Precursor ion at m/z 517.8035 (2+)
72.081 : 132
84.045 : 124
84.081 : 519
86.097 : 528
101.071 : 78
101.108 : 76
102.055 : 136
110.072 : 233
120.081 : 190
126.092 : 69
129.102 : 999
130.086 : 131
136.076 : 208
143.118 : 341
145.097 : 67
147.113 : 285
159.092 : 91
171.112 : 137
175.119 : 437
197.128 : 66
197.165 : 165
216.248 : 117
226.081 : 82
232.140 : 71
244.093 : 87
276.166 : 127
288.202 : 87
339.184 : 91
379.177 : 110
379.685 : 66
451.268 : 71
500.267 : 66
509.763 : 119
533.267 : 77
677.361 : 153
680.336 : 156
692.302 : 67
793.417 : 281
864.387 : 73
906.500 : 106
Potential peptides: {"KILFQETR": "confident, 99%"}
Modified residues: none; Calculated monoisotopic mass: 1033.5920 Da; Intensity explained: 40%; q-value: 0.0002; Neutral mass: 1033.592 Da
Assignments: 86.097 [imm(L/I)] | 84.081 [imm(K-NH3)] | 175.119 [y1] | 793.417 [y6] | 120.081 [imm(F)] | 680.336 [y5] | 102.055 [imm(E)] | 276.166 [y2] | 84.045 [imm(E-H2O)] | 906.500 [y7] | 101.071 [imm(Q)] | 533.267 [y4] | 101.108 [a1]

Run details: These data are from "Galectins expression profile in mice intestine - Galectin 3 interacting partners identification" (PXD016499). The sample was taken from Mus musculus. The sample: strain: C57BL/6; material: jejunum enterocytes. Cleavage enzyme: trypsin. For these spectra the fragmentation method was HCD.